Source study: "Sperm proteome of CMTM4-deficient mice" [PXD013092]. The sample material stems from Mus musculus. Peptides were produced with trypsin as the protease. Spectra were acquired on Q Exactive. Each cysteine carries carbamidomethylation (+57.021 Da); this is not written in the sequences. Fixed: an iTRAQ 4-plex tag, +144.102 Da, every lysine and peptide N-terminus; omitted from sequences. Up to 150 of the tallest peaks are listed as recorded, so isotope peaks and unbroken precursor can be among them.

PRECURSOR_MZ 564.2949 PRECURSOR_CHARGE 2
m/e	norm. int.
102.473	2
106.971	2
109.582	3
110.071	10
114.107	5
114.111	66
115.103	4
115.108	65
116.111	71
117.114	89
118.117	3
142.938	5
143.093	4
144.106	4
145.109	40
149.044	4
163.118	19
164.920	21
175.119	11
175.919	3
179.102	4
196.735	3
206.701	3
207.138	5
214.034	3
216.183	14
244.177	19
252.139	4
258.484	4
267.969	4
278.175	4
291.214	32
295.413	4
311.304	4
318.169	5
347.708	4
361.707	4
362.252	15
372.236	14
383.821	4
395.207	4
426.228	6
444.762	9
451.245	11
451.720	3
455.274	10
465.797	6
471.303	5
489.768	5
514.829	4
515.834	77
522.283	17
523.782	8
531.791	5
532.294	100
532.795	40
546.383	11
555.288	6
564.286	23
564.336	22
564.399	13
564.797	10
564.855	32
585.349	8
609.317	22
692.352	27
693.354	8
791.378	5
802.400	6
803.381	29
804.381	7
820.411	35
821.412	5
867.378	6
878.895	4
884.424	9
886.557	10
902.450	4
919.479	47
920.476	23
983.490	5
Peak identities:
* 291.214 = y1 +K
* 362.252 = y2 +A
* 522.283 = y3 +C
* 609.317 = y4 +S
* 884.424 = y6 +QM(ox)
* 244.177 = b1 +V
* 372.236 = b2 +Q
* 692.352 = y5-CH4SO
* 820.411 = y6-CH4SO
* 867.378 = y6-NH3
* 455.274 = b3-CH4SO
* 216.183 = a1
* 532.294 = p-CH4SO++
* 555.288 = p-H2O++
* 145.109 = cleaved tag
* 114.107 = reporter
* 114.111 = reporter
* 115.103 = reporter
* 115.108 = reporter
* 116.111 = reporter
* 117.114 = reporter
* 118.117 = reporter iso1
* 532.795 = p-CH4SO++ iso1
* 693.354 = y5-CH4SO iso1
* 821.412 = y6-CH4SO iso1
ID: VQM(ox)SCAK (prob. 0.99)
Molecular formula: C40[13C]6H82N12[15N]2O14S2 | Theoretical neutral mass: 1126.5718 Da | Precursor error: +3.0 ppm | Intensity explained: 57% | Cleavages seen: 6 of 6 | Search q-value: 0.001 | Protein: Leucine rich repeat containing 37A (Lrrc37a, B1AWG4)